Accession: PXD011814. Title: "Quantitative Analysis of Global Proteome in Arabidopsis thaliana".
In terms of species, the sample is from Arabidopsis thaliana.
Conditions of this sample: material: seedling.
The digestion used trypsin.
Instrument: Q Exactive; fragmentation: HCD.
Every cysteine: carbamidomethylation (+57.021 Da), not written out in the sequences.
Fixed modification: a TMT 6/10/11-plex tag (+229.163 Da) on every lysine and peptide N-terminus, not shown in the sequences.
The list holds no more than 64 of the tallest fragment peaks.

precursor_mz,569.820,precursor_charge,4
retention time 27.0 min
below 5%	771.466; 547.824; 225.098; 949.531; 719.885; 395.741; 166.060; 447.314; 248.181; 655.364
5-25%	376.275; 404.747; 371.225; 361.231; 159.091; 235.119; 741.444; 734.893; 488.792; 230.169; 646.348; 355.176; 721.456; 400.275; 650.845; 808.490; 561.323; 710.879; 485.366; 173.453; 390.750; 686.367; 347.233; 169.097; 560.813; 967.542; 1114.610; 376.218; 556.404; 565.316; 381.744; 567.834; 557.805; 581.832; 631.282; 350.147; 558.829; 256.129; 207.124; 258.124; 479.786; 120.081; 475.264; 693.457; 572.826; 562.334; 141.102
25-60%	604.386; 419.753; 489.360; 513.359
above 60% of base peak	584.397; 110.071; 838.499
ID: IGIAHSPAWFEPHDLK
Posterior probability: 99%
Elemental formula: C102[13C]8H164N24[15N]2O26
Cleavages seen: 14 of 15
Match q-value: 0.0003
Precursor neutral mass: 2275.251 Da
Interpreted peaks:
ion	m/z
y1	376.275
y2	489.360
y3	604.386
y4	741.444
y4(2+)	371.225
y5	838.499
y5(2+)	419.753
y6	967.542
y7	1114.610
y7(2+)	557.805
y8(2+)	650.845
y9(2+)	686.367
y10(2+)	734.893
b2	400.275
b3	513.359
b4	584.397
b5	721.456
b5(2+)	361.231
b6	808.490
b6(2+)	404.747
b8(2+)	488.792
b9(2+)	581.832
b10(2+)	655.364
b11(2+)	719.885
y6-18	949.531
y6-18(2+)	475.264
b6-18(2+)	395.741
b8-18(2+)	479.786
b9-18(2+)	572.826
b11-18(2+)	710.879
a3	485.366
a4	556.404
a5	693.457
precursor-18(4+)	565.316
int PA-28	141.102
int PA	169.097
int PH-28	207.124
int HS	225.098
int PH	235.119
int SPA	256.129
int AW	258.124
int PHD	350.147
int PAW	355.176
imm(H)	110.071
imm(F)	120.081
imm(W)	159.091
tag ion	230.169